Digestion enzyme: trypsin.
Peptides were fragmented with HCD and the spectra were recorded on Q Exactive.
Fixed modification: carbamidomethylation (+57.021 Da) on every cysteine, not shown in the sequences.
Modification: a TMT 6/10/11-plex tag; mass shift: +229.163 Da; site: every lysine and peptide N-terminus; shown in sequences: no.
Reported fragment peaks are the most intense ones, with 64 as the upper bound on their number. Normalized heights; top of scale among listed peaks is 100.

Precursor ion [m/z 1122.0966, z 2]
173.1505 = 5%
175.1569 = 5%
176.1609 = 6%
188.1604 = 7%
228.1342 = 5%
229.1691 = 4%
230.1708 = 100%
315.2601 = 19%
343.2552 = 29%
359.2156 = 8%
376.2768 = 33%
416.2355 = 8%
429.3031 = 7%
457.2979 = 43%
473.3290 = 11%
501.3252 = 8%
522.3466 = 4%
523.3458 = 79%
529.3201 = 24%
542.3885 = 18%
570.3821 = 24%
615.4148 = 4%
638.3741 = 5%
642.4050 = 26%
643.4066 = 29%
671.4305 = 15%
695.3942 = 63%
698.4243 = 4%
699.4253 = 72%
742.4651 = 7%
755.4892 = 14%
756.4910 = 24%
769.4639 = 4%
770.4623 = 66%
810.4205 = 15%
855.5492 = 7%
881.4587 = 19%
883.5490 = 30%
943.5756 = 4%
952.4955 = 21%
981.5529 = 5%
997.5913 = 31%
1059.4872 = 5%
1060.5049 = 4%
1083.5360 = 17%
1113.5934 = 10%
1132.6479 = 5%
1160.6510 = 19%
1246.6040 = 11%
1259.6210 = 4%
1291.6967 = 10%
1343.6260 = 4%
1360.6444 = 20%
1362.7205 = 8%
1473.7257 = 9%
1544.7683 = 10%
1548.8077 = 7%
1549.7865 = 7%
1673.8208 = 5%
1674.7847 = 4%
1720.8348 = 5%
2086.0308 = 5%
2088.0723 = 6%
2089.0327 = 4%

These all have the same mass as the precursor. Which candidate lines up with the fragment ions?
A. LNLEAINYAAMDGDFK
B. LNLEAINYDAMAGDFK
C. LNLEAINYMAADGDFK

Candidate C, LNLEAINYMAADGDFK.

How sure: 0.99
Matched peaks: 228.1342 (int. NL) | 230.1708 (whole tag) | 315.2601 (a(1)) | 343.2552 (b(1)) | 376.2768 (y(1)) | 429.3031 (a(2)) | 457.2979 (b(2)) | 523.3458 (y(2)) | 542.3885 (a(3)) | 570.3821 (b(3)) | 638.3741 (y(3)) | 671.4305 (a(4)) | 695.3942 (y(4)) | 699.4253 (b(4)) | 742.4651 (a(5)) | 770.4623 (b(5)) | 810.4205 (y(5)) | 855.5492 (a(6)) | 881.4587 (y(6)) | 883.5490 (b(6)) | 952.4955 (y(7)) | 997.5913 (b(7)) | 1083.5360 (y(8)) | 1160.6510 (b(8)) | 1246.6040 (y(9)) | 1291.6967 (b(9)) | 1343.6260 (y(10)-NH3) | 1360.6444 (y(10)) | 1362.7205 (b(10)) | 1473.7257 (y(11)) | 1544.7683 (y(12)) | 1548.8077 (b(12)) | 1673.8208 (y(13)) | 1720.8348 (b(14))